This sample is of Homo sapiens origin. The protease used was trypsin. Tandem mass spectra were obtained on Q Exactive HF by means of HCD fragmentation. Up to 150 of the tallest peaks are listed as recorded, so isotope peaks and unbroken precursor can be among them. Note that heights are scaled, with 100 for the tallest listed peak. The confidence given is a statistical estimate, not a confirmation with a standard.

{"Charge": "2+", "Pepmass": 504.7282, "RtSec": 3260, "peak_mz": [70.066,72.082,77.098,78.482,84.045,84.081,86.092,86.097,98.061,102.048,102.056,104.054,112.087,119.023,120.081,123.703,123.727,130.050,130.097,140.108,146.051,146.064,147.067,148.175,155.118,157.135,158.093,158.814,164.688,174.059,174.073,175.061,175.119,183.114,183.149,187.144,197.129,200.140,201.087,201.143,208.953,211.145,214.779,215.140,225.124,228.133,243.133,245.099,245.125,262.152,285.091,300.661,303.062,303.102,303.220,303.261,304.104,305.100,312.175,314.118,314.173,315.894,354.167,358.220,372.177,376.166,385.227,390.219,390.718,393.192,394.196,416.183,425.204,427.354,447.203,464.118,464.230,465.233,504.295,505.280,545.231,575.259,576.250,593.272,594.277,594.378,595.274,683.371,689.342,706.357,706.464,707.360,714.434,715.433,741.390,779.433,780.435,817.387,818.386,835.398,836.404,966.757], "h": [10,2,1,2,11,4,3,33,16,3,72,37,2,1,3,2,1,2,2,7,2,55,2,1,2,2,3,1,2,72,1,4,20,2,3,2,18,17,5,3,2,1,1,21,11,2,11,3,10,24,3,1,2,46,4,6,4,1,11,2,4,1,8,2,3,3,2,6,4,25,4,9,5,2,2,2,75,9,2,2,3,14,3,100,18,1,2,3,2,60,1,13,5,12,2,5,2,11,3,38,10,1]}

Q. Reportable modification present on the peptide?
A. Reportable modification: yes; acetylation on the N-terminus.

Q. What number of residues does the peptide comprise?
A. 8 residues in total.

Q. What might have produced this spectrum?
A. [Acetyl]-MELEAMSR (99%)

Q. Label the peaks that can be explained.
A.
  84.045 immonium E-H2O
  86.097 immonium L/I
  102.056 immonium E
  104.054 immonium M
  112.087 immonium R-NH3
  146.064 a1
  147.067 a1 iso1
  158.093 y1-NH3
  174.059 b1
  175.061 b1 iso1
  175.119 y1
  201.087 int(EA)
  215.140 int(EL-CO)
  225.124 int(EL-H2O)
  243.133 int(EL)
  245.125 y2-NH3
  262.152 y2
  285.091 b2-H2O
  303.102 b2
  304.104 b2 iso1
  314.173 int(LEA)
  354.167 int(ELE-H2O)
  372.177 int(ELE)
  376.166 y3-NH3
  393.192 y3
  394.196 y3 iso1
  416.183 b3
  447.203 y4-NH3
  464.230 y4
  465.233 y4 iso1
  545.231 b4
  575.259 y5-H2O
  576.250 y5-NH3
  593.272 y5
  594.277 y5 iso1
  595.274 y5 iso2
  706.357 y6
  707.360 y6 iso1
  817.387 y7-H2O
  818.386 y7-H2O iso1
  835.398 y7
  836.404 y7 iso1

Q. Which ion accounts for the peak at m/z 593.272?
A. Identity of m/z 593.272: y5 - the last 5 residues (EAMSR), charge 1+.

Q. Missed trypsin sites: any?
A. It has none.

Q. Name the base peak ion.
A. The peak at m/z 593.272 is the ion y5, which here means the last 5 residues (EAMSR), charge 1+.

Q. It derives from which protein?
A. Dolichyl-diphosphooligosaccharide--protein glycosyltransferase subunit TMEM258 (TMEM258, P61165), residues 1 to 8.